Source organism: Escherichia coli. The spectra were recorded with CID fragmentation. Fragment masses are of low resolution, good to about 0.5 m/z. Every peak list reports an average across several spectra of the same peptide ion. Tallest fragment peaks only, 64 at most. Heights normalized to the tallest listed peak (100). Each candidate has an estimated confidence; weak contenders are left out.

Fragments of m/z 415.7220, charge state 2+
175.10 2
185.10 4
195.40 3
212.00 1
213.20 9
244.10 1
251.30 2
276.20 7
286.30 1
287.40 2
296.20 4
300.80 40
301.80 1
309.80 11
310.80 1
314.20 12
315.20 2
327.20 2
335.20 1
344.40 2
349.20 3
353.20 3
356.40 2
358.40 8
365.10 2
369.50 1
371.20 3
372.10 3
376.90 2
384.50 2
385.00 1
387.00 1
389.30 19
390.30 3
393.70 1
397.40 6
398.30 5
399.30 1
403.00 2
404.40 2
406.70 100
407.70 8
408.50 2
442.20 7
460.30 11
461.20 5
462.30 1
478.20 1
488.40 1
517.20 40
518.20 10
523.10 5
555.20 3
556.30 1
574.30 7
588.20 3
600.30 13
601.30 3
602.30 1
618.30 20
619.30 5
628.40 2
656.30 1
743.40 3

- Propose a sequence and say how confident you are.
  DPTGALTR (0.99)

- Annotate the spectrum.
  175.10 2 unknown
185.10 4 a2
195.40 3 unknown
212.00 1 unknown
213.20 9 b2
244.10 1 unknown
251.30 2 unknown
276.20 7 y2
286.30 1 unknown
287.40 2 unknown
296.20 4 b3-H2O
300.80 40 y6-H2O(2+)
301.80 1 unknown
309.80 11 y6(2+)
310.80 1 unknown
314.20 12 b3
315.20 2 unknown
327.20 2 unknown
335.20 1 unknown
344.40 2 unknown
349.20 3 unknown
353.20 3 b4-H2O
356.40 2 unknown
358.40 8 y7(2+)
365.10 2 unknown
369.50 1 unknown
371.20 3 b4
372.10 3 unknown
376.90 2 unknown
384.50 2 unknown
385.00 1 unknown
387.00 1 unknown
389.30 19 y3
390.30 3 y3 isotope
393.70 1 unknown
397.40 6 unknown
398.30 5 unknown
399.30 1 unknown
403.00 2 unknown
404.40 2 unknown
406.70 100 prec-H2O(2+)
407.70 8 unknown
408.50 2 unknown
442.20 7 b5
460.30 11 y4
461.20 5 unknown
462.30 1 unknown
478.20 1 unknown
488.40 1 unknown
517.20 40 y5
518.20 10 y5 isotope
523.10 5 unknown
555.20 3 b6
556.30 1 b6 isotope
574.30 7 unknown
588.20 3 unknown
600.30 13 y6-H2O
601.30 3 unknown
602.30 1 unknown
618.30 20 y6
619.30 5 y6 isotope
628.40 2 unknown
656.30 1 unknown
743.40 3 unknown

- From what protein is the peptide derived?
  Alkyl hydroperoxide reductase C (ahpC, P0AE08), residues 99 to 106.

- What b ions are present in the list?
  b2, b3, b4, b5 and b6.

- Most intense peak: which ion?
  That's prec-H2O(2+) at m/z 406.70, in other words the whole peptide after loss of water.

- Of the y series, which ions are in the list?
  y2, y3, y4, y5, y6 and y7.